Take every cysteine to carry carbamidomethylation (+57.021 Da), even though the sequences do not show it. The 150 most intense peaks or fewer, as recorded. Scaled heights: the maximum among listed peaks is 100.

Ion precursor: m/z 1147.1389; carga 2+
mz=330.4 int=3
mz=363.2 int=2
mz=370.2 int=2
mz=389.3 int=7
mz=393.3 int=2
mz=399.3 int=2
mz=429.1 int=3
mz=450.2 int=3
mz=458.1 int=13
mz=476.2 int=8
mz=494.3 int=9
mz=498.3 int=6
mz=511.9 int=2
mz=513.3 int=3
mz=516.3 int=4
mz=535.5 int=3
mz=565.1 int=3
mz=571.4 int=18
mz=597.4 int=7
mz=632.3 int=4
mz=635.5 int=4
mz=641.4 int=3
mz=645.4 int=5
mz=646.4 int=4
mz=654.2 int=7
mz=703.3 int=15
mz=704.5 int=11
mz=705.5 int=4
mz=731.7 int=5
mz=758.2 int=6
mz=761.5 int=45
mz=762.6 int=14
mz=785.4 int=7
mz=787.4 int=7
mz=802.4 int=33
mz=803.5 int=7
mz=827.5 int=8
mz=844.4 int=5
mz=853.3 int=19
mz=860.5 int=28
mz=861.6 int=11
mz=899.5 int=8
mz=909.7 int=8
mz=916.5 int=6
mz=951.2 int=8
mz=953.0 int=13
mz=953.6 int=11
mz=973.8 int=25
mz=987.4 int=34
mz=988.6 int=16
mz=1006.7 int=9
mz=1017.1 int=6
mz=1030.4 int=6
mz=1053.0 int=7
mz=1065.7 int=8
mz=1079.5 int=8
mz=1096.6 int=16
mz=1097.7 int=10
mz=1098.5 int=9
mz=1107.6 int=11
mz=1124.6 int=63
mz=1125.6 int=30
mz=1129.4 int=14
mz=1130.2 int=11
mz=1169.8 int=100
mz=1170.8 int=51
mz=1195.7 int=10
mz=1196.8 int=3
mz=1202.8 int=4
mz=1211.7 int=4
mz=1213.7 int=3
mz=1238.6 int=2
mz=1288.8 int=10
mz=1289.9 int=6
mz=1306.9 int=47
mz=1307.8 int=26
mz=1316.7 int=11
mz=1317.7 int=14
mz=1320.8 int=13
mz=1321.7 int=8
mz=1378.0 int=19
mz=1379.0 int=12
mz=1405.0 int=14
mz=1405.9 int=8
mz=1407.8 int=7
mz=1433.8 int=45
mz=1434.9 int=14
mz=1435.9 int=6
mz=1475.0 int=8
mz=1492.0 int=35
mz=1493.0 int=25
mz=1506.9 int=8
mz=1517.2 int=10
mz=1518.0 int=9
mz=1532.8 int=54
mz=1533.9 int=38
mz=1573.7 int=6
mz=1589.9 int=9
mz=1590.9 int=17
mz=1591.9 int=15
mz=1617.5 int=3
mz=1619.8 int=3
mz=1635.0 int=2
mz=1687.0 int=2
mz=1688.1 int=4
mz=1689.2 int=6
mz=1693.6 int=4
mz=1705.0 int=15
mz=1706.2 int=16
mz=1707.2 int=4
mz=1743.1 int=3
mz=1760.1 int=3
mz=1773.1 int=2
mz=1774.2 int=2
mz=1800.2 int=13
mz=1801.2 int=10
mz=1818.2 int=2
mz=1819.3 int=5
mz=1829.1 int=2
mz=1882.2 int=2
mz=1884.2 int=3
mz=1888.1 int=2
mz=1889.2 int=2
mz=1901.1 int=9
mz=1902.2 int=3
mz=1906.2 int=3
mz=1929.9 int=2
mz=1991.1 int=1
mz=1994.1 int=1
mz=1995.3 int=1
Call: [+26.0157]-YAQSLNVNAHPVIVGPITFVK
Match confidence: 80%
Other contenders: anything else, 20%
Neutral mass: 2292.263 Da
Labelled peaks: b3 at 389.3, y3 at 393.3, b4-18 at 458.1, b4 at 476.2, y4 at 494.3, b5-18 at 571.4, b6 at 703.3, y7 at 761.5, y7 13C at 762.6, b7-17 at 785.4, b7 at 802.4, b7 13C at 803.5, y16(2+) at 853.3, y8 at 860.5, y8 13C at 861.6, b8-17 at 899.5, y17(2+) at 909.7, b8 at 916.5, y18(2+) at 953.0, y9 at 973.8, b9 at 987.4, b9 13C at 988.6, y19(2+) at 1017.1, a10 at 1096.6, b10-17 at 1107.6, b10 at 1124.6, b10 13C at 1125.6, y11 at 1169.8, y11 13C at 1170.8, y12-18 at 1288.8, y12 at 1306.9, y12 13C at 1307.8, b12 at 1320.8, b12 13C at 1321.7, y13 at 1378.0, y13 13C at 1379.0, b13 at 1433.8, b13 13C at 1434.9, y14 at 1492.0, y14 13C at 1493.0, b14 at 1532.8, b14 13C at 1533.9, b15 at 1589.9, y15 at 1590.9, y15 13C at 1591.9, y16 at 1705.0, b18-17 at 1884.2, y18-17 at 1888.1, y18-17 13C at 1889.2, b18 at 1901.1, b18 13C at 1902.2

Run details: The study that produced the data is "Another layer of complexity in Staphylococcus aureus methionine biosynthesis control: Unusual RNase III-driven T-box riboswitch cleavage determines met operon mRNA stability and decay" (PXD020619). This sample is of Staphylococcus aureus subsp. aureus str. Newman origin. Sample conditions: strain: Newman; material: cells; medium: chemically defined medium without methionine; treatment: methionine addition after methionine deprivation; dose: 10 mM methionine. Protease for the digest: trypsin. Fragments were measured at unit resolution, so match them within 0.5 m/z.